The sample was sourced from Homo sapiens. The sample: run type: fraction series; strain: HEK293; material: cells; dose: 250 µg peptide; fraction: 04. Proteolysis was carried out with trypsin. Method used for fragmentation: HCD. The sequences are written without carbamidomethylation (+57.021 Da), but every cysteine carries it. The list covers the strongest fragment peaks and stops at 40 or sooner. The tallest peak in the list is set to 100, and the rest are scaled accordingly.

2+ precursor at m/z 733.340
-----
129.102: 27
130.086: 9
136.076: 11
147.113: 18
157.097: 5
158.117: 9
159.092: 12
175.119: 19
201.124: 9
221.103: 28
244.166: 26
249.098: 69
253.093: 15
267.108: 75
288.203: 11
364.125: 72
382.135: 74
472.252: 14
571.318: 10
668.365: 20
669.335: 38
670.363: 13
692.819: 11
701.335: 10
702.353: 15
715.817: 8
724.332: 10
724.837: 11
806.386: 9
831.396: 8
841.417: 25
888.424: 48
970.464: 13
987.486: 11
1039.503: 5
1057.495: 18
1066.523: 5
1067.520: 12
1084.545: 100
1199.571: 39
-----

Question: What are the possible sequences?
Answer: EHDPVGQ(+0.98)MVNNPK
Estimated confidence: near certain

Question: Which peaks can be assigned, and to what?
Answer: y(10) = 1084.545, b(2) = 267.108, b(3) = 382.135, b(3)-H2O = 364.125, b(2)-H2O = 249.098, y(8) = 888.424, y(11) = 1199.571, y(1)-H2O = 129.102, y(2) = 244.166, y(1) = 147.113, y(6) = 702.353, internal HD = 253.093, y(4) = 472.252, y(9)-NH3 = 970.464, y(10)-NH3 = 1067.520, y(9) = 987.486, precursor-NH3++ = 724.837, y(5) = 571.318, precursor-H2O++ = 724.332, y(1)-NH3 = 130.086, y(7) = 831.396, internal VG = 157.097

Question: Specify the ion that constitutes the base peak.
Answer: m/z 1084.545 is labelled y(10), which refers to the last 10 residues (PVGQMVNNPK), charge 1+.

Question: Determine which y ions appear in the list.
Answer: y1, y2, y4, y5, y6, y7, y8, y9, y10 and y11.

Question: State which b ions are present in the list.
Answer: b2 and b3.

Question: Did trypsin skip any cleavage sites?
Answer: None.